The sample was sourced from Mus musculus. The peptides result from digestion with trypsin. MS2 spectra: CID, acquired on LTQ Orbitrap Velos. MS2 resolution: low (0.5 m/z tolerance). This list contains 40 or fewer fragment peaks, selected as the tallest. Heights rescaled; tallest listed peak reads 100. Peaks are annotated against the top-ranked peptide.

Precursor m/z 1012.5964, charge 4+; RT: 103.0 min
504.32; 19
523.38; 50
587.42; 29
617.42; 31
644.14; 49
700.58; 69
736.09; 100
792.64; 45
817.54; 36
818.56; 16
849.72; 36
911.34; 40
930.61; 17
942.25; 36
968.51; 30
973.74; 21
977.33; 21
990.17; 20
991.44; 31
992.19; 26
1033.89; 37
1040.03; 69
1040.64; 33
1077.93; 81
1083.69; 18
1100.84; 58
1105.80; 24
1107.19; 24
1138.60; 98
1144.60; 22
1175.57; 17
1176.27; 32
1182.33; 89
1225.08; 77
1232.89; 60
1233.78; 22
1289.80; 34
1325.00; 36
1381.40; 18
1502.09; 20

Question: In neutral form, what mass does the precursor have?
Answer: The expression (m/z − 1.00728) × 4 evaluates to 4046.356 Da.

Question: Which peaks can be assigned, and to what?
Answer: y2 +QK(+229.16) at 504.32, y3 +L at 617.42, y5 +SI at 817.54, y15++ at 977.33, y16++ +L at 1033.89, y19++ +GQV at 1175.57, y20++ +N at 1232.89, y22++ +AI at 1325.00, y23++ +L at 1381.40, y25++ +QI at 1502.09, b5++ at 523.38, b6++ +Q at 587.42, b7++ +I at 644.14, b9++ +LA at 736.09, b10++ +I at 792.64, b11++ +N at 849.72, b13++ +GQ at 942.25, b16++ +VLD at 1105.80, b22+++ at 973.74, b25+++ +QAI at 1077.93, b27+++ +SI at 1144.60, b28+++ +L at 1182.33, b29+++ +Q at 1225.08, b2 or b8++ at 700.58, y6 or b4 at 930.61, y26+++ or b24+++ at 1040.03, y5 M+1 at 818.56

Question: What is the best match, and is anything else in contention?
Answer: (+229.16)-LK(+229.16)ETDQILAINGQVLDQTITHQQAISILQK(+229.16)
Posterior probability: 99%

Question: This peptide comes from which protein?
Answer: Multiple PDZ domain protein (Mpdz, Q8VBX6), residues 183 to 212.

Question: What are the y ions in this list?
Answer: y2, y3, y5, y15, y16, y19, y20, y22, y23 and y25.

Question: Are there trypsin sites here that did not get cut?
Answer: 1; cleavage was missed after K2.

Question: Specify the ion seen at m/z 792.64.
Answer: mz=792.64; ion=b10++; description=the first 10 residues (LKETDQILAI), charge 2+